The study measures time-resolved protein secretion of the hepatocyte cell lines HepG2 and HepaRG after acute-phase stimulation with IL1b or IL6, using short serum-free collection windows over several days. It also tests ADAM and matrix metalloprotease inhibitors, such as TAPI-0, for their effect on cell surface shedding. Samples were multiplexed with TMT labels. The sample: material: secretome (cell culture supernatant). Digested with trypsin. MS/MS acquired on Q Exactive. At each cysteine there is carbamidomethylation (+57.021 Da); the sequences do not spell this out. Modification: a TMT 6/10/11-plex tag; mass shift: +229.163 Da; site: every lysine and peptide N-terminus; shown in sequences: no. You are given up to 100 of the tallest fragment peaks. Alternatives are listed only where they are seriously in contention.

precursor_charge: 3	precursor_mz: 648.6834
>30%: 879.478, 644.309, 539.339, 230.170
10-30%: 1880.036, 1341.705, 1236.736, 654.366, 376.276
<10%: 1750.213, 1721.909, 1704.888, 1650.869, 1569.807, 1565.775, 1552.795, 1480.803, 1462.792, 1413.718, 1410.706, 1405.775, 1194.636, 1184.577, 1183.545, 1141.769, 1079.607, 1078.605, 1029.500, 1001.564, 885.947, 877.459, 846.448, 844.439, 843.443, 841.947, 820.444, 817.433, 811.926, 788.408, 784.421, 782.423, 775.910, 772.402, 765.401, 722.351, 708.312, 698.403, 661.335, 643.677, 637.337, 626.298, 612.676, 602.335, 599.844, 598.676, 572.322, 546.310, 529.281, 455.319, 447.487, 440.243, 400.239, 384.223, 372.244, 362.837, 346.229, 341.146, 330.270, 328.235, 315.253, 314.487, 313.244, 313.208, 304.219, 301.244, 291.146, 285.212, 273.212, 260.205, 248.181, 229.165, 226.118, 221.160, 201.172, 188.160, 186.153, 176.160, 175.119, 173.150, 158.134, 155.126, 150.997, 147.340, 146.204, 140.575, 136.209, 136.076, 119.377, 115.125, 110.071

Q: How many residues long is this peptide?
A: 10 residues.

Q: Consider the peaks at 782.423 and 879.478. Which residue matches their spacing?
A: Measured gap 97.055 versus residue mass 97.053: a match to proline (P).

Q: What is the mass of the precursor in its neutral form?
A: 1943.028 Da, found by subtracting 1.00728 from the m/z and multiplying the difference by 3.

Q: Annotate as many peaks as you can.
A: 376.276 -> y1 | 539.339 -> y2 | 654.366 -> y3 | 782.423 -> y4 | 879.478 -> y5 | 440.243 -> y5^2 | 1236.736 -> y6 | 1480.803 -> y8 | 784.421 -> y9^2 | 708.312 -> b4 | 637.337 -> y3-17 | 765.401 -> y4-17 | 1462.792 -> y8-18 | 775.910 -> y9-17^2 | 400.239 -> b2-64 | 529.281 -> b3-64 | 644.309 -> b4-64 | 1001.564 -> b5-64 | 1341.705 -> b8-64 | 341.146 -> internal PQD | 602.335 -> internal EDK | 698.403 -> internal DKPQ | 136.076 -> imm Y | 230.170 -> cleaved tag

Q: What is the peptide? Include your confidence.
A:
#1 M(+15.99)SEDKPQDYK (confident, 99%)

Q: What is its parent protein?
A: Catenin beta-1 (CTNNB1, P35222), residues 662 to 671.

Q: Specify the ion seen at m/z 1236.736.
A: The identity of the m/z 1236.736 peak is y6: the last 6 residues (KPQDYK), charge 1+.

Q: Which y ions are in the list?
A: y1, y2, y3, y4, y5, y6, y8 and y9.

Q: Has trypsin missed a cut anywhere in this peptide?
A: No.